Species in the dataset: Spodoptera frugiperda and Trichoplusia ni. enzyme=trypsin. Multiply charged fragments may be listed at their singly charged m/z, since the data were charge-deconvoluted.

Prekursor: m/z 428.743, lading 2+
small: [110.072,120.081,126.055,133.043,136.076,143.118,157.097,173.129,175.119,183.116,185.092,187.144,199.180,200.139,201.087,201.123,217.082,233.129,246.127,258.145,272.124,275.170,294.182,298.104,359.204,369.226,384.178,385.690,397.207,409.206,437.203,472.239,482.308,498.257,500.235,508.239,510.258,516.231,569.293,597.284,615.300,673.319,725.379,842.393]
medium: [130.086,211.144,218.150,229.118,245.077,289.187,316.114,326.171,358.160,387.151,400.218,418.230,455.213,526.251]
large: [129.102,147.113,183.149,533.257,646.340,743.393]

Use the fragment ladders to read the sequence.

Given a precursor m/z of 428.743 and a charge of 2+, the neutral mass equals 855.471 Da.

y series, C-terminal residue first, counted from water plus a proton (19.018):
y1 147.113: +128.095 = K
y2 218.150: +71.037 = A
y3 289.187: +71.037 = A
y4 418.230: +129.043 = E
y5 533.257: +115.027 = D
y6 646.340: +113.083 = L/I
y7 743.393: +97.053 = P
Mass difference, last y ion to MH+: 113.09 = L/I

Peptide matched to the spectrum: LPLDEAAK, computed mass 855.470 Da. The steps do not tell L from I, so the letters chosen there are not shown by the ladders.

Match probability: 99%
Fragment ions:
  129.102 y1-H2O
  130.086 y1-NH3
  147.113 y1
  183.149 a2
  200.139 y2-H2O
  201.087 internal-EA
  201.123 y2-NH3
  211.144 b2
  217.082 internal-DE-CO
  218.150 y2
  229.118 internal-LD
  245.077 internal-DE
  272.124 internal-EAA
  289.187 y3
  298.104 internal-DEA-H2O
  316.114 internal-DEA
  326.171 internal-PLD
  358.160 internal-LDE
  387.151 internal-DEAA
  400.218 y4-H2O
  418.230 y4
  455.213 internal-PLDE
  516.231 y5-NH3
  526.251 internal-PLDEA
  533.257 y5
  597.284 internal-PLDEAA
  646.340 y6
  725.379 y7-H2O
  743.393 y7